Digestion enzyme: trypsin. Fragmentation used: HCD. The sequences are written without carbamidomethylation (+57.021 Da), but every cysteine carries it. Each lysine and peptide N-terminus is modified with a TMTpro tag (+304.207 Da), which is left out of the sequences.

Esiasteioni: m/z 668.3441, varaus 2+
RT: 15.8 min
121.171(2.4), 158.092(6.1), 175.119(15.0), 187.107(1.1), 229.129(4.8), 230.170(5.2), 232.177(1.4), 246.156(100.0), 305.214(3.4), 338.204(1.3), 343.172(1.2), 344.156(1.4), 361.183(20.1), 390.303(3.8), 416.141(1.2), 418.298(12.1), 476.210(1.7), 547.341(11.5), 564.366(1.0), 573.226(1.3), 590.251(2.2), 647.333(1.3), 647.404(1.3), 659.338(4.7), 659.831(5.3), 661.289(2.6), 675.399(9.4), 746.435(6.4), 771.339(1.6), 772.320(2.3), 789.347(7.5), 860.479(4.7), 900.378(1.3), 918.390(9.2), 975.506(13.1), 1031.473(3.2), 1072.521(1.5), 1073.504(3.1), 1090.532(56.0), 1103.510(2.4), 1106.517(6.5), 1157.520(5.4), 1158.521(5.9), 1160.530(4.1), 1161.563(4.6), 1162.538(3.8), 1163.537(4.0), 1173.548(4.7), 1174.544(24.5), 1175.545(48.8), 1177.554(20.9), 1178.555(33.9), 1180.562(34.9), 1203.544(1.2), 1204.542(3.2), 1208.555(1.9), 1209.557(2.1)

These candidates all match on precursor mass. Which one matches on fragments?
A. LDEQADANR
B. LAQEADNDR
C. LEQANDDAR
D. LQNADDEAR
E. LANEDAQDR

C = LEQANDDAR. Ion types: b and y; matched: 4 for A, 6 for B, 16 for C, 6 for D and 4 for E.

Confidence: firm
Peak labels: 246.156 y2, 1090.532 b7, 361.183 y3, 175.119 y1, 975.506 b6, 418.298 b1, 547.341 b2, 675.399 b3, 918.390 y8, 789.347 y7, 746.435 b4, 158.092 y1-17, 659.831 precursor-17^2, 229.129 y2-17, 659.338 precursor-18^2, 860.479 b5, 1161.563 b8, 390.303 a1, 305.214 cleaved tag, 1073.504 b7-17, 661.289 y6, 772.320 y7-17, 590.251 y5, 476.210 y4, 771.339 y7-18, 1072.521 b7-18, 344.156 y3-17, 573.226 y5-17, 647.404 a3, 900.378 y8-18, 343.172 y3-18, 416.141 ANDD internal